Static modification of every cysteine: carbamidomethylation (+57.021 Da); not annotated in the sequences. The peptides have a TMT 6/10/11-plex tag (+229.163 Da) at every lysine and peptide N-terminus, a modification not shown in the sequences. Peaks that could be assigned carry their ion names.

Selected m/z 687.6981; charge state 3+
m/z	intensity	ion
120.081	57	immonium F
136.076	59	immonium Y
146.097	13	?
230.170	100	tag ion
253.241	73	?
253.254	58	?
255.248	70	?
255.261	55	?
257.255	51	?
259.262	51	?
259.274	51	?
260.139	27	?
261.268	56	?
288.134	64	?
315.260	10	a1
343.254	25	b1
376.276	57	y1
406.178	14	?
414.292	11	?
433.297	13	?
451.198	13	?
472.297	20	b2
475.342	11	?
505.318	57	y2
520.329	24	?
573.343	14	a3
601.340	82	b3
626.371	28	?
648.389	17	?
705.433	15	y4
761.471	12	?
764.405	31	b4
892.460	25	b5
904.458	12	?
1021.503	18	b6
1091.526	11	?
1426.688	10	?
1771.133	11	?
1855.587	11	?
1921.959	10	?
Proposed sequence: IEEYQESFTSIEK 99%
Modifications: only the fixed ones; Molecular formula: C87[13C]8H147N17[15N]2O31; Error: +0.3 ppm; Share of listed intensity explained: 42%; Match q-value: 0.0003; From protein: Delta(3,5)-Delta(2,4)-dienoyl-CoA isomerase, mitochondrial (MGAL_10B055141, A0A8B6EPU1)

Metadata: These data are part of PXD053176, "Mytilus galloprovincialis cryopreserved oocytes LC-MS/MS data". Material from Mytilus galloprovincialis was analysed. Conditions of this sample: material: oocytes; multiplexed conditions: seawater control, DMSO 1.5 M, ethylene glycol 1.5 M, each cryoprotectant with flash freezing or monitored slow freezing; fraction: 4. Protein cleavage by trypsin. The mass spectrometer was LTQ Orbitrap Elite.